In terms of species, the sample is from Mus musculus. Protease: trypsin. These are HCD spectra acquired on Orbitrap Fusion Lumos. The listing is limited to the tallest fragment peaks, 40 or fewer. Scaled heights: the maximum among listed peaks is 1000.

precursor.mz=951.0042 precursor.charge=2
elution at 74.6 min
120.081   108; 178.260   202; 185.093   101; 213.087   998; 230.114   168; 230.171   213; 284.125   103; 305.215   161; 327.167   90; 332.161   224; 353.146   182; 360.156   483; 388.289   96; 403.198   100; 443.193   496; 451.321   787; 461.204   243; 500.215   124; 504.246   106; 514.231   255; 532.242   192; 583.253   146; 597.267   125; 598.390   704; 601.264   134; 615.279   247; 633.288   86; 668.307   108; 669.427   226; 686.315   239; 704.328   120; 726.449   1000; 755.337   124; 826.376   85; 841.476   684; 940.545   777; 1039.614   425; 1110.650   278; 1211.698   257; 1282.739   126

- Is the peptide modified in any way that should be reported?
  Yes, specifically a TMTpro tag on K16.

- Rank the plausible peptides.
    SAPDFTATAVVDGAFK[+304.2071], 99%

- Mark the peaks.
  immonium F 120.08 | int PD-CO 185.09 | int PD 213.09 | int APD 284.13 | cleaved tag 305.22 | b(4)-H2O 353.15 | int PDF 360.16 | y(1) 451.32 | int PDFT 461.20 | b(5)-H2O 500.22 | int PDFTA 532.24 | y(2) 598.39 | b(6)-H2O 601.26 | int PDFTAT 633.29 | y(3) 669.43 | y(4) 726.45 | y(5) 841.48 | y(6) 940.55 | y(7) 1039.61 | y(8) 1110.65 | y(9) 1211.70 | y(10) 1282.74

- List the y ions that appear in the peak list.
  y1, y2, y3, y4, y5, y6, y7, y8, y9 and y10.

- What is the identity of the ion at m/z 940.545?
  Ion: y(6). m/z: 940.545. Corresponds to the last 6 residues (VDGAFK), charge 1+.

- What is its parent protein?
  Peroxiredoxin-2 (Prdx2, Q61171), residues 11 to 26.

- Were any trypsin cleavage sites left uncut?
  The peptide contains none.